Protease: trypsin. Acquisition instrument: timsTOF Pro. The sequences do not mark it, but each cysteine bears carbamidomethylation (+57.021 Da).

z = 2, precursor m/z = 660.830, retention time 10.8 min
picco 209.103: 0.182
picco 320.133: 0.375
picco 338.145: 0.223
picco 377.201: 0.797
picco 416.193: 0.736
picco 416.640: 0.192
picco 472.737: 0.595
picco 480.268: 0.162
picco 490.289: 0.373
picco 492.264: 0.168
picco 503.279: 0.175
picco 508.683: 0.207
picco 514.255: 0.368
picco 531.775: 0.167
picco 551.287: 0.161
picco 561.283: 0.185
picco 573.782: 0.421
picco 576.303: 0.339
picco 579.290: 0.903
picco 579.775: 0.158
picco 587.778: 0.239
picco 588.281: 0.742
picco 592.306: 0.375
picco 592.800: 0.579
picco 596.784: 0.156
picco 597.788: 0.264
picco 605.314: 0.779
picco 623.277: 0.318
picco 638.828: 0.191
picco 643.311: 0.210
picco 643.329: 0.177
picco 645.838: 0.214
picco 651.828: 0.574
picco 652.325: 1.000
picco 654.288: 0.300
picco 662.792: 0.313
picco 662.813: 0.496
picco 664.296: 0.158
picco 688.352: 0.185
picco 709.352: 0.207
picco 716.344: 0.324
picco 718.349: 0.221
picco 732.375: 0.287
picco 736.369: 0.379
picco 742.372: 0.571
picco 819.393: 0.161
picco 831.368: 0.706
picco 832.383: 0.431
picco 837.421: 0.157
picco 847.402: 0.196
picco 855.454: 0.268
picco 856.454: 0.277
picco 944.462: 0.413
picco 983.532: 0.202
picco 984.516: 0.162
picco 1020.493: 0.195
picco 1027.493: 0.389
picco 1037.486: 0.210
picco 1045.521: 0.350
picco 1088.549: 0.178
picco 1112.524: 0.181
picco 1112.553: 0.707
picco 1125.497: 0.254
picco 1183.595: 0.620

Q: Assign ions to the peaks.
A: y3 +TEK (377.20); y4 +L (490.29); y5 +D (605.31); y6 +H (742.37); y7 +I (855.45); y8 +Q (983.53); y8++ (492.26); y9 +E (1112.55); y10 +A (1183.60); y10++ (592.31); b2 +HA (209.10); b3 +E (338.15); b5 +QI (579.29); b6 +H (716.34); b7 +D (831.37); b7++ (416.19); b8 +L (944.46); b8++ (472.74); b9 +T (1045.52); b10++ +E (587.78); y5-NH3 (588.28); b3-H2O (320.13); b5-H2O (561.28); b9-H2O (1027.49); b9-H2O++ (514.26); a6 (688.35); prec-H2O++ (651.83); prec-NH3++ (652.33); y7 isotope (856.45)

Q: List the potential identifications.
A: HAEQIHDLTEK
Match probability: 90%
Other candidates: HAEQLHDLTEK (confidence 10%)

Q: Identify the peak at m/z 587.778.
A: The peak at m/z 587.778 is the ion b10++, which here means the first 10 residues (HAEQIHDLTE), charge 2+.

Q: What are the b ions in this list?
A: b2, b3, b5, b6, b7, b8, b9 and b10.